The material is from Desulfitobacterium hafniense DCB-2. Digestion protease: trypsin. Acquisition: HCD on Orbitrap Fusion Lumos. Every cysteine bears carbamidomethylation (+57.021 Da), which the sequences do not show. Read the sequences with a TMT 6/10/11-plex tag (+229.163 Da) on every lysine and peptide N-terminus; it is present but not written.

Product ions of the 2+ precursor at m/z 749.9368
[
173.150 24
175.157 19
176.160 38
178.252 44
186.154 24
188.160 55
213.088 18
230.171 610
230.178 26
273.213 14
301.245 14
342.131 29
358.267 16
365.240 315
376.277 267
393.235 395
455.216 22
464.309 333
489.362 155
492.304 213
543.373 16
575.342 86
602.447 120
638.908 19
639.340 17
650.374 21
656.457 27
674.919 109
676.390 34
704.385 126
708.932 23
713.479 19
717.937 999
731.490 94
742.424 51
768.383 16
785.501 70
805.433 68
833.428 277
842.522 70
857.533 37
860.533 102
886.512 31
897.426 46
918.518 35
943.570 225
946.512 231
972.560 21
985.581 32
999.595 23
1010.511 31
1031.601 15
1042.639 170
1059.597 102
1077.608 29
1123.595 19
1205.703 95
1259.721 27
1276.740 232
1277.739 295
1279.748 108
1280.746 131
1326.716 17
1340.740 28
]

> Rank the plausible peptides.
YVM(+15.99)EELLK
Confidence: 99%
Runners-up: -

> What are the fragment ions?
376.277: y1+ +K; 489.362: y2+ +L; 602.447: y3+ +L; 731.490: y4+ +E; 860.533: y5+ +E; 393.235: b1+ +Y; 492.304: b2+ +V; 639.340: b3+ +M(+15.99); 768.383: b4+ +E; 897.426: b5+ +E; 1010.511: b6+ +L; 1123.595: b7+ +L; 358.267: y1-H2O+; 713.479: y4-H2O+; 842.522: y5-H2O+; 943.570: y6-CH4SO+; 1042.639: y7-CH4SO+; 575.342: b3-CH4SO+; 704.385: b4-CH4SO+; 833.428: b5-CH4SO+; 946.512: b6-CH4SO+; 1059.597: b7-CH4SO+; 365.240: a1+; 464.309: a2+; 717.937: prec-CH4SO++; 230.171: tag ion

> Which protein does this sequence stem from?
Phosphoglucosamine mutase (glmM, Q24NW7), residues 309 to 316.

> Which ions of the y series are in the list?
y1, y2, y3, y4 and y5.

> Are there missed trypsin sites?
No missed sites.